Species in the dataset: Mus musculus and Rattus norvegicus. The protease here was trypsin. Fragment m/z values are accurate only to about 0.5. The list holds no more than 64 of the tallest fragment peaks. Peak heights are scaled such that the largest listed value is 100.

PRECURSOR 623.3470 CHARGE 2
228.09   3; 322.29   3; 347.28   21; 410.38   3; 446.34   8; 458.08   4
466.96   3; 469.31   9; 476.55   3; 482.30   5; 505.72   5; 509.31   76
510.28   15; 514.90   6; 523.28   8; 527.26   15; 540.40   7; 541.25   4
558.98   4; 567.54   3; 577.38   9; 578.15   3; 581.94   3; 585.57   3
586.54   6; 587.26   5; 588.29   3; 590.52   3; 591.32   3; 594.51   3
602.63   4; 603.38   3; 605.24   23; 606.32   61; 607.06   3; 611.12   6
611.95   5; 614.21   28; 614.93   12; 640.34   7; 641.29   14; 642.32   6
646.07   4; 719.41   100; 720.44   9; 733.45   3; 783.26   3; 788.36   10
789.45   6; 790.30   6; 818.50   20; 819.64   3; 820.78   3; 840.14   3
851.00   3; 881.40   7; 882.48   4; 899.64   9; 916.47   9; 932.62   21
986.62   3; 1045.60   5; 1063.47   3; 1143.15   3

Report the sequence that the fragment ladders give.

Precursor m/z 623.3470 at 2+ works out to 1244.679 Da neutral mass.

For the y series, read from the C-terminus and start from water plus a proton (19.018):
y ion 347.28: +328.26 = an unread stretch
y ion 446.34: +99.06 = V
y ion 606.32: +159.98 = C(+57.02)
y ion 719.41: +113.09 = L/I
y ion 818.50: +99.09 = V
y ion 932.62: +114.12 = N
y ion 1045.60: +112.98 = L/I
Last y ion to whole peptide (MH+): 200.09 = possibly A + E, or L/I + S, or T + V

Stepping through the b ions from the N-terminus, beginning from a proton (1.007):
b ion 527.26: +526.25 = an unread stretch
b ion 640.34: +113.08 = L/I
b ion 899.64: +259.30 = possibly C(+57.02) + V, or K/Q + M
b ion 986.62: +86.98 = S
From the final b ion to the full peptide (MH+, water subtracted): 241.06 = possibly K/Q + L/I

Reading, N- to C-terminus: <200.09>LNVLC[Carbamidomethyl]VS<241.06> (unresolved stretches are given as masses). Read L as L or I.

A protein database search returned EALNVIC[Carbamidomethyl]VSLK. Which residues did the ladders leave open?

- EA: calculated 200.080, observed 200.09
- LK: calculated 241.179, observed 241.06
Whole peptide: calculated 1244.680 Da, measured 1244.679.

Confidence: 99%
Interpreted peaks: 347.28 y3, 446.34 y4, 509.31 b5-H2O, 523.28 y9^2, 527.26 b5, 558.98 y10^2, 606.32 y5, 614.21 precursor-H2O^2, 640.34 b6, 719.41 y6, 720.44 y6 M+1, 818.50 y7, 819.64 y7 M+1, 881.40 b8-H2O, 899.64 b8, 932.62 y8, 986.62 b9, 1045.60 y9